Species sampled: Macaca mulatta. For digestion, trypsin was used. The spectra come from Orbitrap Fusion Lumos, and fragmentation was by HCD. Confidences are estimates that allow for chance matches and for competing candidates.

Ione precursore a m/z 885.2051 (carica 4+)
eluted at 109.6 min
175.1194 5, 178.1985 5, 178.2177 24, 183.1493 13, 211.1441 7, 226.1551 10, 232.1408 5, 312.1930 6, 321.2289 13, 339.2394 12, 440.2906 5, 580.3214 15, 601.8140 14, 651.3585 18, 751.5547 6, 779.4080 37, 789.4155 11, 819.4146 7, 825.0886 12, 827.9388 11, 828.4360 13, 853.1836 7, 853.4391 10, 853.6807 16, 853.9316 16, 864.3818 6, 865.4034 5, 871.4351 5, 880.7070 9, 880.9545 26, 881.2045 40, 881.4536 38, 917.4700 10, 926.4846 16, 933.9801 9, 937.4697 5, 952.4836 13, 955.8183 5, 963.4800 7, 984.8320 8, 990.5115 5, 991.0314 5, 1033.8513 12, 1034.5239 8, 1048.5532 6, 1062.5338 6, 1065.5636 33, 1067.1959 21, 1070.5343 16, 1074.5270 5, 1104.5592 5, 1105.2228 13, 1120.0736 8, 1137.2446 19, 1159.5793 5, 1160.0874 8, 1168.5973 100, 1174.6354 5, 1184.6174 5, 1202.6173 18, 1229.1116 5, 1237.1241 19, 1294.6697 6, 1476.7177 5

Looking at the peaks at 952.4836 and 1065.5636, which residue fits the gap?
Observed difference: 113.0800. Matching residue: leucine or isoleucine (L/I). Residue mass: 113.0841.

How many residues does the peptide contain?
It contains 31 residues.

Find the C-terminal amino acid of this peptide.
Residue: arginine (R).

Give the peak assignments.
mz,ion
175.1194,y1 +R
232.1408,y2 +G
580.3214,y5 +GYK
651.3585,y6 +A
926.4846,y8 +FQ
827.9388,y15++
933.9801,y17++ +PD
990.5115,y18++ +L
1070.5343,y19++ +C(+57.02)
1120.0736,y20++ +V
1168.5973,y21++ +P
1237.1241,y22++ +H
825.0886,y22+++
1067.1959,y28+++
1137.2446,y30+++ +PI
853.1836,y30++++
226.1551,b2 +KP
339.2394,b3 +I
440.2906,b4 +T
789.4155,b7 +FSD
952.4836,b8 +Y
1065.5636,b9 +I
1202.6173,b10 +H
601.8140,b10++
1160.0874,y21-NH3++
321.2289,b3-H2O
1184.6174,b10-H2O
1174.6354,a10
880.7070,prec-H2O++++
880.9545,prec-NH3++++
183.1493,PI-CO internal
211.1441,PI internal
312.1930,PIT internal
828.4360,y15++ isotope
853.4391,y30++++ isotope
881.2045,prec-NH3++++ isotope
881.4536,prec-NH3++++ 2nd isotope

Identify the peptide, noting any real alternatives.
KPITFSDYIHPVC(+57.02)LPDRETAASLFQAGYKGR
ID confidence: 99%